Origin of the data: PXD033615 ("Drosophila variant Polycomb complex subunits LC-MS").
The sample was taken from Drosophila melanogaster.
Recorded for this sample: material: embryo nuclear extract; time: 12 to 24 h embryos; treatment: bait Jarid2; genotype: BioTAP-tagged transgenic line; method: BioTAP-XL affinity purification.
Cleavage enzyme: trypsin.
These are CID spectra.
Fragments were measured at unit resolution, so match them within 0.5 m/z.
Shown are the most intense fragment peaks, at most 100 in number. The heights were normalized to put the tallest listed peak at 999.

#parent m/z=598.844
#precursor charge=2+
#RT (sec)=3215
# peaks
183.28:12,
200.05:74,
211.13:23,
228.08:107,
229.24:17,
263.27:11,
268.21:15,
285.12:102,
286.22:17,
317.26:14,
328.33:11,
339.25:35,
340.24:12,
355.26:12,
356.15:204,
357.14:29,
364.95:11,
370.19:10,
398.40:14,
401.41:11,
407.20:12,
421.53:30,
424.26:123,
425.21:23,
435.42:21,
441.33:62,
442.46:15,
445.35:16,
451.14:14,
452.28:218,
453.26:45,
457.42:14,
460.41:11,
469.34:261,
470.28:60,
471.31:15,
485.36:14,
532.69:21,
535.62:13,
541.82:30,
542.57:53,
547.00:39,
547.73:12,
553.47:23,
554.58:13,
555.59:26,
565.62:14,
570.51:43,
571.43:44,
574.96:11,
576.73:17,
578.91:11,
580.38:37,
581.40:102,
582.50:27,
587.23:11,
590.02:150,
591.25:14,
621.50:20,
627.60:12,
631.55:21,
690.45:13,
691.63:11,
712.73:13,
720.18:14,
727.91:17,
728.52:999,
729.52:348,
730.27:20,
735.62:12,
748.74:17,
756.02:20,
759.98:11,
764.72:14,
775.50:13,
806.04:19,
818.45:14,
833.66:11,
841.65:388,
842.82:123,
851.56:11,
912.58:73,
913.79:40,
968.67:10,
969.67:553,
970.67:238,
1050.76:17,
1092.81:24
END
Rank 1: NLGALPWQGLK
Posterior probability: 99%
Chemical formula: C56H89N15O14 | Explained intensity: 76% | Bonds covered: 6 of 10 | Source protein: Discs overgrown protein kinase (dco, O76324) | Position in protein: 207-217 | Order not shown by the fragments: W7-K11
Fragment assignments: a2 at 200.05, b2-NH3 at 211.13, b2 at 228.08, b3 at 285.12, b4-NH3 at 339.25, b4 at 356.15, b4 iso1 at 357.14, y7++ at 421.53, a5 at 441.33, b5-NH3 at 452.28, b5-NH3 iso1 at 453.26, b5 at 469.34, b5 iso1 at 470.28, y10++ at 541.82, prec-H2O++ at 590.02, y5 at 631.55, y6 at 728.52, y6 iso1 at 729.52, y7 at 841.65, y7 iso1 at 842.82, y8 at 912.58, y9 at 969.67, y9 iso1 at 970.67